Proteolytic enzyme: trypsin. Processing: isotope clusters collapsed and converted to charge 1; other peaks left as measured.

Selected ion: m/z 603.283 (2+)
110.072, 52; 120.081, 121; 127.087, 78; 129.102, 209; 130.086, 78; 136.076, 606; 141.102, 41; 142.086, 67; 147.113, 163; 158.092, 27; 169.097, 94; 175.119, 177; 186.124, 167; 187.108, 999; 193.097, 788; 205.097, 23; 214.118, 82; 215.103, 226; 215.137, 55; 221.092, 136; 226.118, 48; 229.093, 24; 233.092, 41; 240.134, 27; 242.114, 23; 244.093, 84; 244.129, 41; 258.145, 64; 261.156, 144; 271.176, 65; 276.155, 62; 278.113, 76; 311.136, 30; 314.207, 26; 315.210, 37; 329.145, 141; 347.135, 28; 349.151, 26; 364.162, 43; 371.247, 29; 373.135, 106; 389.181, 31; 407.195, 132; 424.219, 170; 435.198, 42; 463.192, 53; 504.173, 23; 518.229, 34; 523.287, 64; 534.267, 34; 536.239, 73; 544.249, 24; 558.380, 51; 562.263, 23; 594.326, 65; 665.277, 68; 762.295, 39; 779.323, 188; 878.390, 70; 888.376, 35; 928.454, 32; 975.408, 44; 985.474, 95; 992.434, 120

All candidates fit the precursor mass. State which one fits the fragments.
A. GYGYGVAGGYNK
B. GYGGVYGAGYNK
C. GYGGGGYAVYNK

Which one? C, GYGGGGYAVYNK.

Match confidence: 99%
Explained peaks: 193.097 is a2, 136.076 is Imm-Y, 129.102 is y1-H2O, 424.219 is y3, 147.113 is y1, 261.156 is y2, 221.092 is b2, 407.195 is y3-NH3, 985.474 is y10, 130.086 is y1-NH3, 278.113 is b3, 594.326 is y5, 523.287 is y4, 244.129 is y2-NH3, 928.454 is y9, 349.151 is internal GGYA, 229.093 is internal GGGG